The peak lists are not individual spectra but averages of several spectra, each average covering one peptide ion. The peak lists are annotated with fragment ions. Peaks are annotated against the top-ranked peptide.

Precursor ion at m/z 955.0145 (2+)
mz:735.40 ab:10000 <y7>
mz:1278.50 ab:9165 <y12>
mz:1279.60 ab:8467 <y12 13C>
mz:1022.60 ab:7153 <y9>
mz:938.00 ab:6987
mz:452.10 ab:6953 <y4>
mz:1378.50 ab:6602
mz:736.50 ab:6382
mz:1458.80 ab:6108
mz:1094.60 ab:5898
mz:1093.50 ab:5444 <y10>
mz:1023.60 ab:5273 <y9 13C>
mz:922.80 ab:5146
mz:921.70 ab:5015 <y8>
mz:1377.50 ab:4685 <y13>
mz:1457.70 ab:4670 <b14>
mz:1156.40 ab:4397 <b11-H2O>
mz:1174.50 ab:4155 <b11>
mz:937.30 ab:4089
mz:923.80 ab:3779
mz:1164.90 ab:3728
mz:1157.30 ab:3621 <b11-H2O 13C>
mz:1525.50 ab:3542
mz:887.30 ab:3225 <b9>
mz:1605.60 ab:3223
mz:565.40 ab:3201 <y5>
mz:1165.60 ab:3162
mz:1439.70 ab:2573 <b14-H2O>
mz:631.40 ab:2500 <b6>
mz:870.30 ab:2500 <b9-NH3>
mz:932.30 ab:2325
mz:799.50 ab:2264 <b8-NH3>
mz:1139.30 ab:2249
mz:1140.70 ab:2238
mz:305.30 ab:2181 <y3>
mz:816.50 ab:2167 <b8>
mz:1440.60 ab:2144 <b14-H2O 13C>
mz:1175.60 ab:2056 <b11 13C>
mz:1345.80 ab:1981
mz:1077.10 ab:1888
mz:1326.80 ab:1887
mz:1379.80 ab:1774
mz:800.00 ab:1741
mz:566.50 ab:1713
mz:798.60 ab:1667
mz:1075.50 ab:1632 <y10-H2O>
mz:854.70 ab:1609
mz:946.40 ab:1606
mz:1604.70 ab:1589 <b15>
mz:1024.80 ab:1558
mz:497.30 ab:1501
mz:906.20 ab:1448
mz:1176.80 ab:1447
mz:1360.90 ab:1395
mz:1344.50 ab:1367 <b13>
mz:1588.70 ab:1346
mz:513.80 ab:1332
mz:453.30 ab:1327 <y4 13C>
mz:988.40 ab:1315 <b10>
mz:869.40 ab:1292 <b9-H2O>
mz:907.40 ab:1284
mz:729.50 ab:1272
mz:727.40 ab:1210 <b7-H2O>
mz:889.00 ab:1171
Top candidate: SPSLFVNAATWGLLFTGK
Reliability: 99%
Modifications: none; Monoisotopic mass: 1908.0145 Da; Matched intensity: 54%; Bonds covered: 9 of 17; From protein: Bifunctional protein PutA (putA, P09546); Residues the ladder does not order: S1-F5, N7-A8, G12-L13, T16-K18

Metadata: The origin of the sample is Escherichia coli. For these spectra the fragmentation method was CID. MS2 resolution: low (0.5 m/z tolerance).